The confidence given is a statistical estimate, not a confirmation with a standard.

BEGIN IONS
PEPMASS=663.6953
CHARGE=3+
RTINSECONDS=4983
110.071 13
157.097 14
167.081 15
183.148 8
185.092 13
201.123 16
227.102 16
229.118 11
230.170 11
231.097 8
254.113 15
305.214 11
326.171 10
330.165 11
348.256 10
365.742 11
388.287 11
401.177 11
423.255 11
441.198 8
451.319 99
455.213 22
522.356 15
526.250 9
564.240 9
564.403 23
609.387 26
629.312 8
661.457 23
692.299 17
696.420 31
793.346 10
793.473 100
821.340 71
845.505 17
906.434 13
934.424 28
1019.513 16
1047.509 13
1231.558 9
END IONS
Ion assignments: [(451.319, "y1"), (522.356, "y2"), (609.387, "y3"), (696.420, "y4"), (793.473, "y5"), (229.118, "b2"), (330.165, "b3"), (629.312, "b6"), (441.198, "b4-H2O"), (201.123, "a2"), (157.097, "int. PS-CO"), (167.081, "int. PS-H2O"), (185.092, "int. PS"), (227.102, "int. PE"), (231.097, "int. TE"), (326.171, "int. PEV"), (455.213, "int. PEVE"), (305.214, "tag ion")]
Peptide matches: {"EVTEVAPEVEIPSSAK[TMTpro]": "almost certain, 99%"}
Modifications: a TMTpro tag on K16
Molecular formula: C81[13C]7H146N18[15N]2O31
Explained intensity: 55%
Organism: Rattus norvegicus
Measured neutral mass: 1988.064 Da

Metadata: Sample from Rattus norvegicus. Experimental condition: material: hippocampus; time: aged (70 weeks old at start); extract: phosphopeptide enrichment; tmt mix: ethanol gavage and water gavage rats; fraction: 4. Cleaved with trypsin. What were the spectra measured on? Q Exactive HF.